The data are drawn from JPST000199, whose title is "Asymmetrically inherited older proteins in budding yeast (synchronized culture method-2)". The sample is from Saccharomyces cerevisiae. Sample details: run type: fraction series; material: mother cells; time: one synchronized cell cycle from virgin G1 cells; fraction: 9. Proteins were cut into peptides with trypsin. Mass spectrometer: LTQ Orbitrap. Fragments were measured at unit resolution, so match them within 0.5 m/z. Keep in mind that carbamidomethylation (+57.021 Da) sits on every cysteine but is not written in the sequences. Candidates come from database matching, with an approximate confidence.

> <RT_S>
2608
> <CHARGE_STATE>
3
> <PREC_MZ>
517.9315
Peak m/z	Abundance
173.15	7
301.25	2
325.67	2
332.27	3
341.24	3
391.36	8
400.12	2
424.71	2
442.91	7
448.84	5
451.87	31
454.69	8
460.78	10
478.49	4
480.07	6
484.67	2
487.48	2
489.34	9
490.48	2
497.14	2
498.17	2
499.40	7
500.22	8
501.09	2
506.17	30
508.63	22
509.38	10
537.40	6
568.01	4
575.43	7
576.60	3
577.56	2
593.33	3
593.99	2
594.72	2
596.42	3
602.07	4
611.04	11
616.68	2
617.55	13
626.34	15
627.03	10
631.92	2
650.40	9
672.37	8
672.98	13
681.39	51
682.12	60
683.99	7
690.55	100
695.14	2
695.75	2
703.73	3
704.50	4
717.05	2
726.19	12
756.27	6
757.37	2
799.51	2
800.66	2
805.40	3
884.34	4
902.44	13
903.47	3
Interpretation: TAQVHIPTENEANK - 0.99
Theoretical neutral mass: 1550.7689 Da | Intensity explained: 57% | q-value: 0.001 | Protein's organism: Saccharomyces cerevisiae | Precursor neutral mass: 1550.773 Da
Explained peaks: 332.27 y3; 575.43 y5; 704.50 y6; 805.40 y7; 902.44 y8; 451.87 y8²⁺; 508.63 y9²⁺; 626.34 y11²⁺; 690.55 y12²⁺; 460.78 y12³⁺; 726.19 y13²⁺; 173.15 b2; 301.25 b3; 650.40 b6; 489.34 b9²⁺; 611.04 b11²⁺; 617.55 y11-H2O²⁺; 681.39 y12-H2O²⁺; 509.38 a5; 576.60 y5+i; 903.47 y8+i